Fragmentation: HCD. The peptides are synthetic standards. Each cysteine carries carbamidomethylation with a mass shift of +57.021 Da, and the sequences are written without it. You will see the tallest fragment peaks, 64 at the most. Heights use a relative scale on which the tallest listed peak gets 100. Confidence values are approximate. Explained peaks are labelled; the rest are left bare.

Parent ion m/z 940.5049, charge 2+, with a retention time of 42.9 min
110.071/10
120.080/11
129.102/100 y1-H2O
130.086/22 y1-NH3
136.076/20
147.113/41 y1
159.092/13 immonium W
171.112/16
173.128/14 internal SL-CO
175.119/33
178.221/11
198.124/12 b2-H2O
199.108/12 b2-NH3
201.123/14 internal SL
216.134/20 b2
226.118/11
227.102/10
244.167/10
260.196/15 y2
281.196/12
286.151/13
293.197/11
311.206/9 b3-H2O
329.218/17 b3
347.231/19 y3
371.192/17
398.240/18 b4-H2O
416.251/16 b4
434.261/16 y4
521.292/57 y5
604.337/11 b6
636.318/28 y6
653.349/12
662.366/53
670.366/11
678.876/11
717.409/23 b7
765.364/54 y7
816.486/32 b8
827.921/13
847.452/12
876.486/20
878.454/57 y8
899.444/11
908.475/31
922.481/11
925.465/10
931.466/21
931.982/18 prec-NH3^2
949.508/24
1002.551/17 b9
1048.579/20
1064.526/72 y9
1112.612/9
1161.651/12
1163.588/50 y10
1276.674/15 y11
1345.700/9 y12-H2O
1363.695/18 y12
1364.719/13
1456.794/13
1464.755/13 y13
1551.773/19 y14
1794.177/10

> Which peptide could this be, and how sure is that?
KSLSTSIVWIEDSSSLK [99%]

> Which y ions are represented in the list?
y1, y2, y3, y4, y5, y6, y7, y8, y9, y10, y11, y12, y13 and y14.

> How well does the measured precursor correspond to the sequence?
Calculated m/z: 940.5042; error: +0.7 ppm.

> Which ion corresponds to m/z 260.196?
m/z 260.196 is labelled y2, which refers to the last 2 residues (LK), charge 1+.

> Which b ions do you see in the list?
b2, b3, b4, b6, b7, b8 and b9.